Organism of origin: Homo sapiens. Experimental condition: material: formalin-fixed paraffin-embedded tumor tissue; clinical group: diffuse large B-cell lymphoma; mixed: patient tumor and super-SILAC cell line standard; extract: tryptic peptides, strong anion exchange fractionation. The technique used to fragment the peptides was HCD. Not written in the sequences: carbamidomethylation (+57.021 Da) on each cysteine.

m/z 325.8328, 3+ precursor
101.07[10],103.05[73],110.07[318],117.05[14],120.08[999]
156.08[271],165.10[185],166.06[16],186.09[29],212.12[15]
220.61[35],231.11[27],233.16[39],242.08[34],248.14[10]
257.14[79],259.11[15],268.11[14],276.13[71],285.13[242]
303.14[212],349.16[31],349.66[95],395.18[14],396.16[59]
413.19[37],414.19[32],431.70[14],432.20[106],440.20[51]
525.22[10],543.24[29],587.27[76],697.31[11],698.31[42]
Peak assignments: [(101.07, "Imm-Q"), (110.07, "Imm-H"), (120.08, "Imm-F"), (156.08, "y1+"), (220.61, "y3++"), (233.16, "a2+"), (248.14, "internal FQ-CO"), (276.13, "internal FQ"), (285.13, "y2-H2O+"), (303.14, "y2+"), (349.66, "y5-NH3++"), (413.19, "internal QFH"), (431.70, "y6++"), (432.20, "internal FHF"), (440.20, "y3+"), (587.27, "y4+"), (698.31, "y5-NH3+")]
Peptide matches:
1. LFQFHFH (99%)
Monoisotopic mass: 974.4763 Da | Precursor error: +0.3 ppm | Intensity explained: 79% | Cleavages seen: 5 of 6 | Protein: Carbonic anhydrase 1 (CA1, P00915) | Organism: Homo sapiens